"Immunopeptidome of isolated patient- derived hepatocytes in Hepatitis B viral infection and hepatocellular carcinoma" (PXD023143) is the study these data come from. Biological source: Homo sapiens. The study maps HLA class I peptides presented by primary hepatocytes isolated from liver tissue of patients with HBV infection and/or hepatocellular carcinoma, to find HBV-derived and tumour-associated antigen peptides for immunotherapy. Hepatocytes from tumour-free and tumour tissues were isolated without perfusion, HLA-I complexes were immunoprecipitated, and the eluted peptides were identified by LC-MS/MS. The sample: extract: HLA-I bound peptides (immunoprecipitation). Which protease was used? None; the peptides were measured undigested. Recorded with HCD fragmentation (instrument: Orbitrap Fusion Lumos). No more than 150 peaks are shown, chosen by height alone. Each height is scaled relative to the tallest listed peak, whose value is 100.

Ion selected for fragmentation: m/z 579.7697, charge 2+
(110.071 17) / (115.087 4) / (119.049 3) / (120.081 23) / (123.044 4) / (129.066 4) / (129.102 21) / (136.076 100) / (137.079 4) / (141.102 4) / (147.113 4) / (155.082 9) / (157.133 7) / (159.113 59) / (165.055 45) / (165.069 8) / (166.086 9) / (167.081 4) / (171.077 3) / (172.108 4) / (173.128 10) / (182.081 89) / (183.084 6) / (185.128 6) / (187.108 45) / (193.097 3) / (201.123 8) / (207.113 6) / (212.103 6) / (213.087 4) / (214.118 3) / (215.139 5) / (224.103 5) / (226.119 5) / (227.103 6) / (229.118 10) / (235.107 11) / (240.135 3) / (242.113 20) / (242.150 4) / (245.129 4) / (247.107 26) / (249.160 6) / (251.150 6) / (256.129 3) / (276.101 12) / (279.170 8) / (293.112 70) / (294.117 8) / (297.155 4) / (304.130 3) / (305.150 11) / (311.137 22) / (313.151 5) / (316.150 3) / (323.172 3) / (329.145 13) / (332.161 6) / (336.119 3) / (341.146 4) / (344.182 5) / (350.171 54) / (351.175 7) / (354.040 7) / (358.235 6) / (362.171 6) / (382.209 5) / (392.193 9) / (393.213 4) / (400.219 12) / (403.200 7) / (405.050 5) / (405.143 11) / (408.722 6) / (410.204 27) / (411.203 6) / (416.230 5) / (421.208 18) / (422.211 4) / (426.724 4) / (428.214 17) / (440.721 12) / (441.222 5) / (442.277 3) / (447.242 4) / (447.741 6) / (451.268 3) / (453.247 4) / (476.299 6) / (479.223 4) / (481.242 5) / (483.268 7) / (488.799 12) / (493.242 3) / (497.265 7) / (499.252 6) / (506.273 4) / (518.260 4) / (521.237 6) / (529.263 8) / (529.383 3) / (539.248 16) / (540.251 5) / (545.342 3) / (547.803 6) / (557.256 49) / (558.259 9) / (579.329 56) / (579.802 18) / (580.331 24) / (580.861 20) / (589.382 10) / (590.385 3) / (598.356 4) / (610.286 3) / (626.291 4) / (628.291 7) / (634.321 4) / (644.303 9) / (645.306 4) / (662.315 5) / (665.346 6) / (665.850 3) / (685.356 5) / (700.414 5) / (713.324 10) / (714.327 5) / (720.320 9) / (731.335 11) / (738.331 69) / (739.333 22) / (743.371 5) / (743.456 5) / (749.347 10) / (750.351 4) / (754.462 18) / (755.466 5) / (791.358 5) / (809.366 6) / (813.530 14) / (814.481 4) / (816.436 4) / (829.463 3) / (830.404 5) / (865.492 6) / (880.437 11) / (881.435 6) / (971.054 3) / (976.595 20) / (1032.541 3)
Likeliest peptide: SVYAPGSSVEY (0.99)
PTMs: none
Elemental formula: C52H75N11O19
Error: +0.7 ppm
Intensity explained: 48%
Cleavages seen: 7 of 10
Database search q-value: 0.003
Stretches of unproven order: S1-V2, G6-S7, V9-E10
Assigned peaks:
| m/z | ion |
|---|---|
| 136.076 | imm Y |
| 137.079 | imm Y isotope |
| 155.082 | int(PG) |
| 159.113 | a2 |
| 182.081 | y1 |
| 183.084 | y1 isotope |
| 187.108 | b2 |
| 201.123 | int(VE-CO) |
| 207.113 | int(YA-CO) |
| 224.103 | int(PGS-H2O) |
| 226.119 | int(APG) |
| 229.118 | int(VE) |
| 235.107 | int(YA) |
| 242.113 | int(PGS) |
| 293.112 | y2-H2O |
| 294.117 | y2-H2O isotope |
| 313.151 | int(APGS) |
| 316.150 | int(SVE) |
| 329.145 | int(PGSS) |
| 332.161 | b3-H2O |
| 350.171 | b3 |
| 351.175 | b3 isotope |
| 393.213 | a4 |
| 403.200 | b4-H2O |
| 421.208 | b4 |
| 422.211 | b4 isotope |
| 428.214 | int(PGSSV) |
| 518.260 | b5 |
| 557.256 | int(PGSSVE) |
| 558.259 | int(PGSSVE) isotope |
| 634.321 | a7 |
| 644.303 | b7-H2O |
| 645.306 | b7-H2O isotope |
| 662.315 | b7 |
| 720.320 | y7-H2O |
| 731.335 | b8-H2O |
| 738.331 | y7 |
| 739.333 | y7 isotope |
| 749.347 | b8 |
| 750.351 | b8 isotope |
| 791.358 | y8-H2O |
| 809.366 | y8 |
| 830.404 | b9-H2O |